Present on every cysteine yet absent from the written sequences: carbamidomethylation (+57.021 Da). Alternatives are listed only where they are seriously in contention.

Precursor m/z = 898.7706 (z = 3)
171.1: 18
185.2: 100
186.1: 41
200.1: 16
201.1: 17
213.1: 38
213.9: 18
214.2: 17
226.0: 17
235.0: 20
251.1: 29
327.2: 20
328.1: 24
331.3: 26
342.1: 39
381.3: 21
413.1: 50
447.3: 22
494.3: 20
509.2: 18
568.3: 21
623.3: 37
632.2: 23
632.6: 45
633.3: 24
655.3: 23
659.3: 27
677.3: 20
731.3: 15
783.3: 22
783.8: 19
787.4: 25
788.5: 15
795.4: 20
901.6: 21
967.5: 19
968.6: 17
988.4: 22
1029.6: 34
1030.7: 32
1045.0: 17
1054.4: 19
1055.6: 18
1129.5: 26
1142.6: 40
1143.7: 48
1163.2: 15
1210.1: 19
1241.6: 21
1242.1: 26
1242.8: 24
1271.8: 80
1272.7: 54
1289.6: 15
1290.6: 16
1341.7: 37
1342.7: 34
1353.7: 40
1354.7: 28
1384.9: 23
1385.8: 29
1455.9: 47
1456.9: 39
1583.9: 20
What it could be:
  VLDFMLGWHLEPTTSGDYPQIM[Oxidation]K (confidence 90%)
Molecular formula: C123H184N28O36S2
Calculated monoisotopic mass: 2693.2869 Da
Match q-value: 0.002
Precursor neutral mass: 2693.290 Da
Stretches of unproven order: V1-L2, F4-M5, G7-E11, P12-T14, G16-D17, P19-K23
Fragment annotation: 632.6: y5+, 795.4: y6+ +Y, 967.5: y8+ +GD, 1054.4: y9+ +S, 1353.7: y12+ +PTT, 677.3: y12++, 988.4: y17++, 1045.0: y18++ +L, 1241.6: y21++ +DFM, 213.1: b2+ +VL, 328.1: b3+ +D, 1341.7: b11+, 185.2: a2+, 447.3: a4+, 1342.7: b11+ isotope, 1354.7: y12+ isotope

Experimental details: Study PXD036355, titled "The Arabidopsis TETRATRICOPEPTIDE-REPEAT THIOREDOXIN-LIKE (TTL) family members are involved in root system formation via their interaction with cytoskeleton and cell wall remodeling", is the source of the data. Taxonomy: Arabidopsis thaliana. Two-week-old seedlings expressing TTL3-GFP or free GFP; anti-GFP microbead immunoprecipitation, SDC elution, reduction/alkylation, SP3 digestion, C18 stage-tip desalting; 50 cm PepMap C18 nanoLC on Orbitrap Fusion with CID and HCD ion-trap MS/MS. Peptides were produced with trypsin as the protease. Instrument = Orbitrap Fusion. Fragment tolerance: 0.5 m/z.